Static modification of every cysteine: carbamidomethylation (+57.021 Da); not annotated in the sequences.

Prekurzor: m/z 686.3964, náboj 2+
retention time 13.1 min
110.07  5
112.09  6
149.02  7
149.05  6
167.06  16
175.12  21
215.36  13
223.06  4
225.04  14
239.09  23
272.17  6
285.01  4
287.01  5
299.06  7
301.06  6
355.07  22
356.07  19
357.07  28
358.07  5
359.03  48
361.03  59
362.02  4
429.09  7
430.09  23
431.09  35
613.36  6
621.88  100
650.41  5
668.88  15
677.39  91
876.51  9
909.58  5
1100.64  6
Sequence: EPLRPEHIKPR, almost certain
Elemental formula: C61H102N20O16
Precursor mass error: -0.0 ppm
Bonds covered: 5 of 10
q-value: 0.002
Protein: Phosphoketolase (FRAAL3470, Q0RK45)
Protein positions: 61-71
Species: Frankia alni
Neutral mass: 1370.778 Da
Assignments: 175.12 y1 +R, 272.17 y2 +P, 650.41 y5 +HIK, 876.51 y7 +PE, 621.88 y10²⁺ +PLR, 1100.64 b9, 613.36 y10-NH3²⁺, 677.39 parent-H2O²⁺, 110.07 immonium H, 112.09 immonium R-NH3

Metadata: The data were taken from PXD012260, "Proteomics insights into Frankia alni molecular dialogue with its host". Sample from Frankia alni ACN14a. Sample conditions: strain: ACN14a. The proteins underwent trypsin digestion. Instrument of acquisition: Q Exactive.